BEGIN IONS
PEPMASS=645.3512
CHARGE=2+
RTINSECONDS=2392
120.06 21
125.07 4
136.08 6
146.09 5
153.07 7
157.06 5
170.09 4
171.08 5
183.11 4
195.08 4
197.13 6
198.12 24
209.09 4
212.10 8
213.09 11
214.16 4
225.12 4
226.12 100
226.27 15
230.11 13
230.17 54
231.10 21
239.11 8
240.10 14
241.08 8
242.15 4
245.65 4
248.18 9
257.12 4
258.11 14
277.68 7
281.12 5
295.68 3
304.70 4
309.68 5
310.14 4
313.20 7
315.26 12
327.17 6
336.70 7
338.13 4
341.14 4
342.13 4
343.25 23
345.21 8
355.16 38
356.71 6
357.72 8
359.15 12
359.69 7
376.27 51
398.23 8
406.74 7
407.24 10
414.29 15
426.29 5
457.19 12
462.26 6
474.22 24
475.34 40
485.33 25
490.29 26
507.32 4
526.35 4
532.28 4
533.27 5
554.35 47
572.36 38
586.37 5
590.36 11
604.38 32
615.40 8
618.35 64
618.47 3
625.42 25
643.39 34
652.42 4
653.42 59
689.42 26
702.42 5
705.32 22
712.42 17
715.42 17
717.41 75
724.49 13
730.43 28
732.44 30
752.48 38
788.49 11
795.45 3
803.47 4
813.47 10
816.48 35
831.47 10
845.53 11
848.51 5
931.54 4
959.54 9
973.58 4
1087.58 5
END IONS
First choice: [TMT6plex]-LM[Oxidation]QVVPQET
Confidence: near certain, 99%
Close rivals: nothing close
Calculated mass: 1288.6900 Da; Mass error: -1.7 ppm; Matched intensity: 39%; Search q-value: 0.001; Protein: Large neutral amino acids transporter small subunit 1 (SLC7A5, Q01650); Position in protein: 499-507; Species: Homo sapiens
Assigned peaks: 120.06 [y1] | 474.22 [y4] | 343.25 [b1] | 490.29 [b2] | 618.35 [b3] | 717.41 [b4] | 816.48 [b5] | 231.10 [y2-H2O] | 457.19 [y4-NH3] | 426.29 [b2-CH4SO] | 554.35 [b3-CH4SO] | 653.42 [b4-CH4SO] | 752.48 [b5-CH4SO] | 315.26 [a1] | 689.42 [a4] | 788.49 [a5] | 355.16 [int. PQE] | 230.17 [intact tag]

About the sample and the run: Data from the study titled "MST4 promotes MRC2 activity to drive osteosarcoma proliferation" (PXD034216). Source species: Homo sapiens. The sample: strain: SaOS-2; material: osteosarcoma cells; tmt mix: MST4 overexpression and empty vector control, three replicates each. The enzyme used for digestion was trypsin. Measured on Orbitrap Fusion (HCD).